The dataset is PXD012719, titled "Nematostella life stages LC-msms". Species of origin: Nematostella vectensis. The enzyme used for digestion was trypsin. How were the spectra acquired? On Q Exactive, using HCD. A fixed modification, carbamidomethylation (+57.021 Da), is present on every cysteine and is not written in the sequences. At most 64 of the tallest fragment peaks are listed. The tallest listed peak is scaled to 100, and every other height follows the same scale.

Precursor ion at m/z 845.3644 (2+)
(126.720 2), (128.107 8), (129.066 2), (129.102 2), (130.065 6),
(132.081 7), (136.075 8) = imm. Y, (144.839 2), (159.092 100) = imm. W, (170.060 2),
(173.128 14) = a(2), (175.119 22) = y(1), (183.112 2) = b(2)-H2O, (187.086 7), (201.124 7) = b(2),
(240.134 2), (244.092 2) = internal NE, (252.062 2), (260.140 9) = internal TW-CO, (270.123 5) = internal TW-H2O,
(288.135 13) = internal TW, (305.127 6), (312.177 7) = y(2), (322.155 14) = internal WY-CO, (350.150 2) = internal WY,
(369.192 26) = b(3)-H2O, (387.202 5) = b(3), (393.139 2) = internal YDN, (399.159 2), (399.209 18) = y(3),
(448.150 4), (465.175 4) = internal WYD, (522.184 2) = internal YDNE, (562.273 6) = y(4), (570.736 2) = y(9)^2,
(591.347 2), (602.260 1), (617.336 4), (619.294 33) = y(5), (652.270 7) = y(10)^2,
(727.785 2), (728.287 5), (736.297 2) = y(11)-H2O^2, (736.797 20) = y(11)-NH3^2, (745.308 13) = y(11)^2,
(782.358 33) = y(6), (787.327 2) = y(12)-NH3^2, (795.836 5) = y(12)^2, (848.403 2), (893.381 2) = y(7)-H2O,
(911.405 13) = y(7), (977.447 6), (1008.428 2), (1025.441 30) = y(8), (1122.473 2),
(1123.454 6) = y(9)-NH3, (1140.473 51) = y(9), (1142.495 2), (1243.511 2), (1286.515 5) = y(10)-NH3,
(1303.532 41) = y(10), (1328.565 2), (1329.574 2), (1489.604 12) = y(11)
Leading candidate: VTWYDNEYGYSHR
Certainty: 0.99
Chemical formula: C77H100N20O24 | Calculated mass: 1688.7219 Da | Bond coverage: 12 of 12 | From protein: Glyceraldehyde-3-phosphate dehydrogenase (NEMVEDRAFT_v1g243086, A7S5Y2) | Residues: 310-322 | Peptide ends: one end was not made by the enzyme